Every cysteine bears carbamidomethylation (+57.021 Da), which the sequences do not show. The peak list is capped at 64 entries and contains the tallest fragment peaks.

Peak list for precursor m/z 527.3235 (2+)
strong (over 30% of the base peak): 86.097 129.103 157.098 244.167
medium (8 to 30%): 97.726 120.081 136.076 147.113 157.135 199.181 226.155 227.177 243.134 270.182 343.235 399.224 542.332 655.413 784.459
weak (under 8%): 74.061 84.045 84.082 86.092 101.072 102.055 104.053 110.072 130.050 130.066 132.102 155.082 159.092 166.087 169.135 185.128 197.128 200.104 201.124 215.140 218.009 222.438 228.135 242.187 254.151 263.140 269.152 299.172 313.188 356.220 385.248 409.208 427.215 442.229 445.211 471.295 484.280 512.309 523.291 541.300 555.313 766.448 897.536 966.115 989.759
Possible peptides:
1. (carb)-LLEIAQVPK | fairly high, 90%
Formula: C48H84N12O14
Error: +9.0 ppm
Matched intensity: 77%
Backbone bonds with an ion: 8 of 8
Protein match: UTP--glucose-1-phosphate uridylyltransferase (NEMVEDRAFT_v1g178554, A7RIW3)
Order not shown by the fragments: none
Marked peaks:
  84.045 Imm-E-H2O
  84.082 Imm-K-NH3
  86.097 Imm-L/I
  101.072 Imm-Q
  102.055 Imm-E
  129.103 a1
  147.113 y1
  157.098 b1
  157.135 int IA-CO
  169.135 int VP-CO
  185.128 int IA
  197.128 int VP
  200.104 int AQ
  215.140 int LE-CO
  226.155 y2-H2O
  228.135 int QV
  242.187 a2
  243.134 int LE
  244.167 y2
  270.182 b2
  299.172 int AQV
  313.188 int IAQ
  343.235 y3
  356.220 int LEI
  399.224 b3
  442.229 int EIAQ
  471.295 y4
  512.309 b4
  542.332 y5
  655.413 y6
  766.448 y7-H2O
  784.459 y7
  897.536 y8

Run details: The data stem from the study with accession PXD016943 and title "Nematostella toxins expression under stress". Biological source: Nematostella vectensis. The study asks how abiotic stress affects venom (toxin) production in the sea anemone Nematostella vectensis from populations along a latitudinal cline. For proteomics, female polyps from a Massachusetts and a North Carolina population were exposed to a combined stress (heat, salinity, UV) or kept at control conditions, and their proteomes were compared by label-free quantification, with control and stress samples run in pairs and technical triplicates. Experimental condition: material: whole polyps (3 females pooled); strain: North Carolina population; treatment: control (20 °C, normal conditions). Proteins were cut into peptides with trypsin. Acquisition: HCD on Q Exactive.